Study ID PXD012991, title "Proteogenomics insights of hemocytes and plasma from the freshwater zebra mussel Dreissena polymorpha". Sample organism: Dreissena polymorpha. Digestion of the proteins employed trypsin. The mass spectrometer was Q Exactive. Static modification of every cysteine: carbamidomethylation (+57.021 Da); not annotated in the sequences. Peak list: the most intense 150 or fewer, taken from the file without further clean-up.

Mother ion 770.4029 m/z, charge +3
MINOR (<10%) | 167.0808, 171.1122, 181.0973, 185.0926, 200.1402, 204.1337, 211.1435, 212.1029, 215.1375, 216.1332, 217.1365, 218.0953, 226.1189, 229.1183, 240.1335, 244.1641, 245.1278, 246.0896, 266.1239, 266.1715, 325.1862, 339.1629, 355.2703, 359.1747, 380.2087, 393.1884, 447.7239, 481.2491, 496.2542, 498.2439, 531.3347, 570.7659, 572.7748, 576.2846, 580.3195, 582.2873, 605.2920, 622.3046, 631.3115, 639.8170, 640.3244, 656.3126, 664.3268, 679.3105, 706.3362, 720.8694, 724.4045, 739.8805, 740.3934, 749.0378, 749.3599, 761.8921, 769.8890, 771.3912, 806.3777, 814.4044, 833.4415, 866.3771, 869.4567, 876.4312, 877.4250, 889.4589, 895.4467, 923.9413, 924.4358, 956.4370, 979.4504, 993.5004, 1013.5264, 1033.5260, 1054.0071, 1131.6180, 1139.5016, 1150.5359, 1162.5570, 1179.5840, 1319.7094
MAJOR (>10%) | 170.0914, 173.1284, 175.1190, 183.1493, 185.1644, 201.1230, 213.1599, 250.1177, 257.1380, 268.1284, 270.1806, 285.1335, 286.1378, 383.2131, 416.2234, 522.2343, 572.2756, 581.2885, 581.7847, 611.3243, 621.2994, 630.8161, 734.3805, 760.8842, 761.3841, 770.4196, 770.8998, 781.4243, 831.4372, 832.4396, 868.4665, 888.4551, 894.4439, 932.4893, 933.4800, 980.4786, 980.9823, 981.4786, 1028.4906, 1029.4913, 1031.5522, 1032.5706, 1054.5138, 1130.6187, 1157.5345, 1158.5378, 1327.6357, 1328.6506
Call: SKHQVENAPSTVVTPLVEMSR
ID confidence: secure
Modified residues: none
Calculated mass: 2308.1845 Da
Precursor error: +1.0 ppm
Cleavages seen: 14 of 20
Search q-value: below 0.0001
Order taken from the database: S1-K2, H3-Q4, E6-A8, S10-T11, M19-S20
Ion assignments: 175.1190 = y(1), 216.1332 = b(2), 245.1278 = y(2)-NH3, 268.1284 = PST-H2O internal, 286.1378 = PST internal, 393.1884 = y(3), 416.2234 = y(7)++, 447.7239 = b(8)++, 481.2491 = b(4), 496.2542 = b(9)++, 522.2343 = y(4), 580.3195 = b(5), 581.2885 = b(11)-H2O++, 581.7847 = b(11)-NH3++, 582.2873 = b(11)-NH3++ iso1, 621.2994 = y(5), 622.3046 = y(5) iso1, 630.8161 = b(12)-H2O++, 639.8170 = b(12)++, 640.3244 = b(12)++ iso1, 734.3805 = y(6), 739.8805 = b(14)++, 806.3777 = b(7)-NH3, 814.4044 = y(7)-NH3, 831.4372 = y(7), 832.4396 = y(7) iso1, 833.4415 = y(7) iso2, 876.4312 = b(8)-H2O, 894.4439 = b(8), 895.4467 = b(8) iso1, 932.4893 = y(8), 1013.5264 = y(9)-H2O, 1031.5522 = y(9), 1130.6187 = y(10), 1131.6180 = y(10) iso1, 1162.5570 = b(11)-NH3, 1179.5840 = b(11)
Further peaks fit a co-eluting peptide: VIGIECSGIIDHAR, charge 2, m/z 770.40; its peaks: 213.1599 = b(2), 270.1806 = b(3), 383.2131 = y(3), 498.2439 = y(4), 611.3243 = y(5), 724.4045 = y(6), 781.4243 = y(7), 868.4665 = y(8), 1028.4906 = y(9), 1157.5345 = y(10), 1327.6357 = y(12)